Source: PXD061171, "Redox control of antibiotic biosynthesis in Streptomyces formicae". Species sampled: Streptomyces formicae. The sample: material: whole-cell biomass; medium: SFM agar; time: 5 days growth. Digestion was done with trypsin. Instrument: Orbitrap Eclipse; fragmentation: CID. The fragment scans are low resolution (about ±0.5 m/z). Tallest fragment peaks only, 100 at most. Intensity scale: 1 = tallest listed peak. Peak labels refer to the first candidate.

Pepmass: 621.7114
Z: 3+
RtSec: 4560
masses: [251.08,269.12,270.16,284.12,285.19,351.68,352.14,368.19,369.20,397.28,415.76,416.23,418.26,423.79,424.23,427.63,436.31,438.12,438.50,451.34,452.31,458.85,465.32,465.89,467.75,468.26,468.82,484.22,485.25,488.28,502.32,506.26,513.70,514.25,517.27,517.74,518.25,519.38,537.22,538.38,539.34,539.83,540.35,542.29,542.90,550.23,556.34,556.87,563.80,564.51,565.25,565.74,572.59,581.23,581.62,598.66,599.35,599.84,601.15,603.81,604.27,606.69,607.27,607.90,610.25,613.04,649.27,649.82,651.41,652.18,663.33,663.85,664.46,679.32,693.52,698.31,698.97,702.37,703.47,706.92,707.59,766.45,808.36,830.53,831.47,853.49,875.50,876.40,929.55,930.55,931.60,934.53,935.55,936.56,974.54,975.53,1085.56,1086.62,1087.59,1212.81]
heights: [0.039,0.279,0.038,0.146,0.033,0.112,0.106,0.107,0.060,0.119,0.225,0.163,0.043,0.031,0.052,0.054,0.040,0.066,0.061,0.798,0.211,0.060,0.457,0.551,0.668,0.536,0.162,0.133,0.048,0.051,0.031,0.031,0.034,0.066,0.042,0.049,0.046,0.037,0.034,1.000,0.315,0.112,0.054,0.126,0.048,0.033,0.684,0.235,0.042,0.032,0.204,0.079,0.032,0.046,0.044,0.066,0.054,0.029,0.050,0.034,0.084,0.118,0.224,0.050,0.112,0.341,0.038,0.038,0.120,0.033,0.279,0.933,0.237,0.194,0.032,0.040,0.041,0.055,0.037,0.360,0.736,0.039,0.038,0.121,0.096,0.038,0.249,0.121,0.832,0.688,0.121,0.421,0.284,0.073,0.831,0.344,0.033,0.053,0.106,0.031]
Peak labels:
451.34,y1
538.38,y2
651.41,y3
766.45,y4
934.53,y6
467.75,y6++
517.27,y7++
518.25,b2
702.37,b4
830.53,b5
415.76,b5++
929.55,b6
465.32,b6++
1212.81,b9
607.27,b9++
663.85,b10++
706.92,b11++
452.31,y1 isotope
539.34,y2 isotope
935.55,y6 isotope
Peptide call: [TMTpro]-VNLAQVPADISK[TMTpro] [0.99]
Elemental formula: C71[13C]14H145N17[15N]4O24; Mass error: +0.1 ppm; Bonds covered: 8 of 11; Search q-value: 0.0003; Source protein: Tellurium resistance protein TerD (KY5_0445, A0A291Q1Q6); Organism: Streptomyces formicae; Precursor neutral mass: 1862.112 Da; Residues the ladder does not order: V1-N2, L3-A4, P7-A8